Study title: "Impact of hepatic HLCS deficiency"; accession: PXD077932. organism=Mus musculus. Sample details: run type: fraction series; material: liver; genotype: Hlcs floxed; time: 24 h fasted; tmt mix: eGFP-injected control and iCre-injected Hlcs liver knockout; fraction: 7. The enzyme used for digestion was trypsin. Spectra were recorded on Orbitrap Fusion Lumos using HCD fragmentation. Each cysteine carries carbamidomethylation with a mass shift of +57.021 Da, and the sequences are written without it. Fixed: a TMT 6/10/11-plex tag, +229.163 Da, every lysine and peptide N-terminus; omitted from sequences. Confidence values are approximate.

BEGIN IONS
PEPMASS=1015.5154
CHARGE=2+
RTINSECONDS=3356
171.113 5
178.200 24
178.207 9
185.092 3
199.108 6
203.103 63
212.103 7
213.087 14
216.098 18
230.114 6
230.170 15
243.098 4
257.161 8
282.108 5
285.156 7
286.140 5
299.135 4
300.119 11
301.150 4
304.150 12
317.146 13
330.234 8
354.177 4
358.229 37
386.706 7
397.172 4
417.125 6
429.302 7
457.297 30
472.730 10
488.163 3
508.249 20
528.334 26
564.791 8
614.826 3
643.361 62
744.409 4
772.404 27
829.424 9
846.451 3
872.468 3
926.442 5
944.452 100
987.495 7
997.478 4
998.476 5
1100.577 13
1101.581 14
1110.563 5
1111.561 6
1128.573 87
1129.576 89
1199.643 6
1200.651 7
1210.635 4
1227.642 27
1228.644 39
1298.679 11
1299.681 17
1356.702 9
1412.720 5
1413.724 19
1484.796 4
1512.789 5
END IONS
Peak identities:
| m/z | ion |
|---|---|
| 171.113 | int VA |
| 185.092 | y2-18 |
| 199.108 | int TP |
| 203.103 | y2 |
| 212.103 | int QT-18 |
| 216.098 | int SQ |
| 230.114 | int QT |
| 230.170 | cleaved tag |
| 285.156 | int VAGG |
| 286.140 | y3-18 |
| 299.135 | int SQT-18 |
| 301.150 | int GGVS |
| 304.150 | y3 |
| 317.146 | int SQT |
| 330.234 | a1 |
| 358.229 | b1 |
| 417.125 | int DEGD |
| 429.302 | a2 |
| 457.297 | b2 |
| 528.334 | b3 |
| 643.361 | b4 |
| 744.409 | a5 |
| 772.404 | b5 |
| 829.424 | b6 |
| 926.442 | b7-18 |
| 944.452 | b7 |
| 997.478 | b8-18 |
| 998.476 | b8-18 13C |
| 1100.577 | a9 |
| 1101.581 | a9 13C |
| 1110.563 | b9-18 |
| 1111.561 | b9-18 13C |
| 1128.573 | b9 |
| 1129.576 | b9 13C |
| 1199.643 | a10 |
| 1200.651 | a10 13C |
| 1227.642 | b10 |
| 1228.644 | b10 13C |
| 1298.679 | b11 |
| 1299.681 | b11 13C |
| 1412.720 | b13 |
Shortlist:
1) QVADEGDALVAGGVSQTPS (prob. 99%)
Molecular formula: C82[13C]4H141N22[15N]O33
Precursor error: -0.2 ppm
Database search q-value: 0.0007
Termini: one end was not made by the enzyme
Residues whose order the peaks leave open: A8-L9, V14-Q16, P18-S19